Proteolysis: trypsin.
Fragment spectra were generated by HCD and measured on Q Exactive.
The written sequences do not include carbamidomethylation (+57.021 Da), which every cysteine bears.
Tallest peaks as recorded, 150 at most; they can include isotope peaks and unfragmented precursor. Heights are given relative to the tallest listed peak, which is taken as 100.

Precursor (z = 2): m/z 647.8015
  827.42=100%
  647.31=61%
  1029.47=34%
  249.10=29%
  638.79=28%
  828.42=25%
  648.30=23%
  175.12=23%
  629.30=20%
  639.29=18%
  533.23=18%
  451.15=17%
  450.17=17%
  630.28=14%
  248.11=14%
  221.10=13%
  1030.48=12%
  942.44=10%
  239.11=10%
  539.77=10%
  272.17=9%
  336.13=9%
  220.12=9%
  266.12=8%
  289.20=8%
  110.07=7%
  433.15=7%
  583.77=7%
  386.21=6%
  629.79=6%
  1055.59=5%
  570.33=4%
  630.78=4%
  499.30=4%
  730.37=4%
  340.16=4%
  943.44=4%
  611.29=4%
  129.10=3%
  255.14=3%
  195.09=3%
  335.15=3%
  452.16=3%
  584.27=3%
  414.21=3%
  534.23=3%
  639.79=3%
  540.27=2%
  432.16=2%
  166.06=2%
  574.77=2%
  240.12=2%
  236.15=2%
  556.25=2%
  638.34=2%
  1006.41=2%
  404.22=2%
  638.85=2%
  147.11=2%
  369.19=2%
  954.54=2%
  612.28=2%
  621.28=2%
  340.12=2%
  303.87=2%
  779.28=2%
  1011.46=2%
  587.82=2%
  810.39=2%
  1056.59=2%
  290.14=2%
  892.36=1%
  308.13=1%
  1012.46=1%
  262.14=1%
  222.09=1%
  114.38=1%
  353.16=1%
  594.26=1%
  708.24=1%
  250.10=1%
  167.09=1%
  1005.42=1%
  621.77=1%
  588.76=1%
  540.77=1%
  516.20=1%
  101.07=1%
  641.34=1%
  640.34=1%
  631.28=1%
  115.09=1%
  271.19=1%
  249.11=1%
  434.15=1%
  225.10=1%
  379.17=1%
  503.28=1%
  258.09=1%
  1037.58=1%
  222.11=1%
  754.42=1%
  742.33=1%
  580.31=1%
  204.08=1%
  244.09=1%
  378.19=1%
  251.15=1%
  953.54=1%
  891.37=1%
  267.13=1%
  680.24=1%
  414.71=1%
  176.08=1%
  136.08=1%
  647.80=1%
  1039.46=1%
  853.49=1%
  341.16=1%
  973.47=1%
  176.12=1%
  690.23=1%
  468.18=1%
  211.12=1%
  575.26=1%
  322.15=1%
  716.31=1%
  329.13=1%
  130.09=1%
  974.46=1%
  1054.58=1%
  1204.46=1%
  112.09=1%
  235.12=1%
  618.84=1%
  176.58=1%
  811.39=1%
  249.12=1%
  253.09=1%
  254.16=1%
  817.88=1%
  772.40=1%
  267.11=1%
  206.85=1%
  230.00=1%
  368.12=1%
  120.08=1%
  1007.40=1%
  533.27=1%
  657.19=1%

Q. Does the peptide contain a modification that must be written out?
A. No, none to report.

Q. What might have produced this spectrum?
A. QHSDPCALNPR [0.99]

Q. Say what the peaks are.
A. 101.07: a1; 110.07: imm(H); 112.09: imm(R-NH3); 175.12: y1; 176.12: y1 M+1; 225.10: internal HS; 248.11: b2-H2O; 249.10: b2-NH3; 249.12: b2-H2O M+1; 250.10: b2-NH3 M+1; 254.16: y2-H2O; 255.14: y2-NH3; 258.09: internal PC; 266.12: b2; 267.13: b2 M+1; 272.17: y2; 329.13: internal PCA; 335.15: b3-H2O; 336.13: b3-NH3; 340.12: internal HSD; 353.16: b3; 369.19: y3-NH3; 386.21: y3; 414.21: y7²⁺; 414.71: y7²⁺ M+1; 450.17: b4-H2O; 451.15: b4-NH3; 452.16: b4-NH3 M+1; 468.18: b4; 499.30: y4; 556.25: internal PCALN; 570.33: y5; 574.77: y10-H2O²⁺; 575.26: y10-H2O²⁺ M+1; 583.77: y10²⁺; 584.27: y10²⁺ M+1; 638.79: p-H2O²⁺; 639.29: p-H2O²⁺ M+1; 639.79: p-H2O²⁺ M+2; 647.80: p²⁺; 708.24: b6-NH3; 730.37: y6; 779.28: b7-NH3; 810.39: y7-NH3; 827.42: y7; 828.42: y7 M+1; 891.37: b8-H2O; 892.36: b8-NH3; 942.44: y8; 943.44: y8 M+1; 1005.42: b9-H2O; 1006.41: b9-NH3; 1011.46: y9-H2O; 1012.46: y9-H2O M+1; 1029.47: y9; 1030.48: y9 M+1
Probably co-isolated: THTTVIHQLDK, charge 2, m/z 646.85; its peaks: 147.11: y1; 239.11: b2; 262.14: y2; 340.16: b3; 503.28: y4; 640.34: y5; 953.54: y8; 1054.58: y9